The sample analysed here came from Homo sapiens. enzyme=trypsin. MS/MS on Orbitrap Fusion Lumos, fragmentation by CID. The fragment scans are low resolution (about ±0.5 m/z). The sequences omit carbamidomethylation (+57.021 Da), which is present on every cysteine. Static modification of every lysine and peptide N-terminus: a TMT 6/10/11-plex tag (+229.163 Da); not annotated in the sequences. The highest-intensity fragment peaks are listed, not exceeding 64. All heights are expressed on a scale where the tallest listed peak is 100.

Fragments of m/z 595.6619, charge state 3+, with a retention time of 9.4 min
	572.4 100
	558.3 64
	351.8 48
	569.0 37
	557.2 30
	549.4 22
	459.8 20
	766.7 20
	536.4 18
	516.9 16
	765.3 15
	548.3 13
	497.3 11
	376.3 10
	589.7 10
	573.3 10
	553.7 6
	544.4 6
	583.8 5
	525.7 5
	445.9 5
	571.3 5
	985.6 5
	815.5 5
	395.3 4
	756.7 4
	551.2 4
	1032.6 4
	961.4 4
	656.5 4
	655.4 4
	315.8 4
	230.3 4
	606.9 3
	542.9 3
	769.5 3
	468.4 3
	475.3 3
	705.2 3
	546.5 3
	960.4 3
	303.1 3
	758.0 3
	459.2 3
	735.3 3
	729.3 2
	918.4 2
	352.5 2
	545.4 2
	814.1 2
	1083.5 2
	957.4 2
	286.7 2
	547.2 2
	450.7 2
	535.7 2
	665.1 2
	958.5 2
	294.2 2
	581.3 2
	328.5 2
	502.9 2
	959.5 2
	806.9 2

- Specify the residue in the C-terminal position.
  Lysine, i.e. K.

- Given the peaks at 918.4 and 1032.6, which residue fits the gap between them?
  The residue mass of asparagine (N) is 114.0, which matches the gap of 114.2.

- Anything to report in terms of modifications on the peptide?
  Yes. Mods: phosphorylation on T6.

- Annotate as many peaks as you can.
  y1 376.3
y2 475.3
y3 572.4
y7 1083.5
b2++ 351.8
b3++ 395.3
b4 918.4
b4++ 459.8
b5 1032.6
b5++ 516.9
y4-H3PO4 655.4
y5-H3PO4 769.5
y7-H3PO4 985.6
b6-H3PO4++ 558.3
b7-H3PO4++ 606.9
b8-H3PO4++ 656.5
parent-H2O+++ 589.7
y3 13C 573.3

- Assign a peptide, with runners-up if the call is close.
  KDSENT[Phospho]PVK (confidence 99%)

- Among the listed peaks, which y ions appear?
  y1, y2, y3 and y7.

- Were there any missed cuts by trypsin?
  1 found, after K1.

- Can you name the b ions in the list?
  b2, b3, b4 and b5.